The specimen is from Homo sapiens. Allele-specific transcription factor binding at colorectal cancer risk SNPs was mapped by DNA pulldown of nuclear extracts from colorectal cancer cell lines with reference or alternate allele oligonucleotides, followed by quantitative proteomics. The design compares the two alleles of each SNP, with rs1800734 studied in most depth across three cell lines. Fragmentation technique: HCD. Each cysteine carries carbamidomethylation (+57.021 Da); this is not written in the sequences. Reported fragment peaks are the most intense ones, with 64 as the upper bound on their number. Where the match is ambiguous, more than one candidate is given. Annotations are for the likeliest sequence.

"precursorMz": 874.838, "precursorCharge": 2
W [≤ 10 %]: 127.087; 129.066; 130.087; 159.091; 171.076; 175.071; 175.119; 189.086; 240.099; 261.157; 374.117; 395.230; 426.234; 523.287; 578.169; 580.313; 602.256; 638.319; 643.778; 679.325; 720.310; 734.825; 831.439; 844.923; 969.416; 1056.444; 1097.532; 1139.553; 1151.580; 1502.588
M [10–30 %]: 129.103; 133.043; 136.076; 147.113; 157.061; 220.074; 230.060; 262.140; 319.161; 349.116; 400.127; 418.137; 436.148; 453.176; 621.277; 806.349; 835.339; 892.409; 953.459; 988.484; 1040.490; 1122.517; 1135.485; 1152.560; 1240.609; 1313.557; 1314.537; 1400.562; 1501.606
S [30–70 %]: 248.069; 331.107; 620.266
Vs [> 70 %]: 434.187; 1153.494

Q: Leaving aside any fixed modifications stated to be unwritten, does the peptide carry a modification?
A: Yes, record deamidation on N11.

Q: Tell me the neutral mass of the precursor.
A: By the relation M = (m/z − 1.00728) × 2, M is 1747.661 Da.

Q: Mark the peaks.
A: y1-H2O = 129.103, y1-NH3 = 130.087, a1 = 133.043, Imm-Y = 136.076, y1 = 147.113, Imm-W = 159.091, int. ST-H2O = 171.076, int. ST = 189.086, a2 = 220.074, b2-H2O = 230.060, b2 = 248.069, y2 = 262.140, y3 = 319.161, b3-H2O = 331.107, b3 = 349.116, b4-H2O = 418.137, y4 = 434.187, b4 = 436.148, b5-H2O = 578.169, y5-H2O = 602.256, y5 = 620.266, int. PSYWW = 720.310, y6 = 806.349, int. PSYWWN(+0.98) = 835.339, y7 = 969.416, y8 = 1056.444, y9-H2O = 1135.485, y9 = 1153.494, y11 = 1400.562, y12 = 1501.606

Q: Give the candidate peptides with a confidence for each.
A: CSTSCPSYWWN(+0.98)GDK
How sure: confident
Alternatives: none in contention

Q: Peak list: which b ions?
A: b2, b3 and b4.

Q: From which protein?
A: Succinate dehydrogenase [ubiquinone] iron-sulfur subunit, mitochondrial (SDHB, P21912), residues 192 to 205.